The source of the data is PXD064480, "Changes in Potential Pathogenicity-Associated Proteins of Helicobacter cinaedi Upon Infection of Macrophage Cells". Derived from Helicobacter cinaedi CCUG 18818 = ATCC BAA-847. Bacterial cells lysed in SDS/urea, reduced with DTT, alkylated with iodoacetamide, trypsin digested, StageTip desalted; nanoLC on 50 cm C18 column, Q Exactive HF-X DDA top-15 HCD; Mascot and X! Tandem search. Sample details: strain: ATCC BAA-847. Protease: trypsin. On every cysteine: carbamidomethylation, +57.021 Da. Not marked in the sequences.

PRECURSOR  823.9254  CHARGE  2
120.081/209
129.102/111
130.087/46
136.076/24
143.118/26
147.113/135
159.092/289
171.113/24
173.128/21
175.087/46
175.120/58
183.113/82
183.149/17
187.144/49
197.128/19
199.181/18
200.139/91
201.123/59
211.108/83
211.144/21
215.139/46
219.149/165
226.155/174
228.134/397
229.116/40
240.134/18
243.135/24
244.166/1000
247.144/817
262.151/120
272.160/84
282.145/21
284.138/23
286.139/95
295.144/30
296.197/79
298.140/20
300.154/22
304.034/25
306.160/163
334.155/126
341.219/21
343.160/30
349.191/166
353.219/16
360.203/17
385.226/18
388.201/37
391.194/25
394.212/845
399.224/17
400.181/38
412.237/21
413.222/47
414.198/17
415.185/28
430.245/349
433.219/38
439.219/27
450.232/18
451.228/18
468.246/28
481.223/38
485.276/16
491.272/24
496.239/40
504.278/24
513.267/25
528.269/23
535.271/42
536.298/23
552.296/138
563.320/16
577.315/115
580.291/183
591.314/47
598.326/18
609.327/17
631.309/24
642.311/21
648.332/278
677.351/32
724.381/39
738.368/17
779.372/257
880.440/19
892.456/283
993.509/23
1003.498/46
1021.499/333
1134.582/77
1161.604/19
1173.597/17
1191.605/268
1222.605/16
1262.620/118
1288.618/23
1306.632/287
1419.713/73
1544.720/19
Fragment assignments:
b2: 228.134
y9: 1021.499
y12: 1306.632
y8: 892.456
y6: 648.332
y11: 1191.605
y7: 779.372
y2: 262.151
int(IDG): 286.139
a2: 200.139
b2-NH3: 211.108
y10: 1134.582
y13: 1419.713
y1: 175.120
y5: 591.314
b5-NH3: 496.239
int(NIDG): 400.181
int(NID): 343.160
int(DGLE): 415.185
b4-NH3: 439.219
b5: 513.267
y3: 391.194
y4: 504.278
y6-NH3: 631.309
y12-H2O: 1288.618
int(GLE): 300.154
int(GLE-H2O): 282.145
b3: 341.219
b7-NH3: 738.368
b6-NH3: 609.327
int(IDGL): 399.224
y11-H2O: 1173.597
Candidate peptides:
* LNIDGLELMGSLESR (high, 99%)
Chemical formula: C69H119N19O25S | Theoretical neutral mass: 1645.8345 Da | Precursor error: +1.0 ppm | Intensity explained: 32% | Bonds covered: 13 of 14 | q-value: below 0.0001 | Precursor neutral mass: 1645.836 Da | Residues whose order the peaks leave open: L1-N2